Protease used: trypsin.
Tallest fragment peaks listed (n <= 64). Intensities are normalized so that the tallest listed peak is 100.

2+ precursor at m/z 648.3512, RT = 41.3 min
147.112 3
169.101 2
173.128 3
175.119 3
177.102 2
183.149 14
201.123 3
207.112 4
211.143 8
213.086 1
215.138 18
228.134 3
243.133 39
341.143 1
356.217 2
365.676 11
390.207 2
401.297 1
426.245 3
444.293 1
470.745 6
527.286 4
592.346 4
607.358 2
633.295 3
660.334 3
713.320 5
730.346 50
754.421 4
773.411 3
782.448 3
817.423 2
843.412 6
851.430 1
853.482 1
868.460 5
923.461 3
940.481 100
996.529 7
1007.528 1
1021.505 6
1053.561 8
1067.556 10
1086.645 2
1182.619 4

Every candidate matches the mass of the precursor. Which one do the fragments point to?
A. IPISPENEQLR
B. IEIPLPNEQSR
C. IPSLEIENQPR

Answer: B, IEIPLPNEQSR. b and y ion matches: 3 for A, 11 for B and 3 for C.

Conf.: 99%
Annotation: 940.48 -> y8, 730.35 -> y6, 243.13 -> b2, 215.14 -> a2, 183.15 -> IP-CO internal, 365.68 -> y6(2+), 1053.56 -> y9, 211.14 -> IP internal, 470.75 -> y8(2+), 713.32 -> y6-NH3, 527.29 -> y9(2+), 175.12 -> y1, 923.46 -> y8-NH3, 633.30 -> y5, 356.22 -> b3, 390.21 -> y3, 341.14 -> PNE internal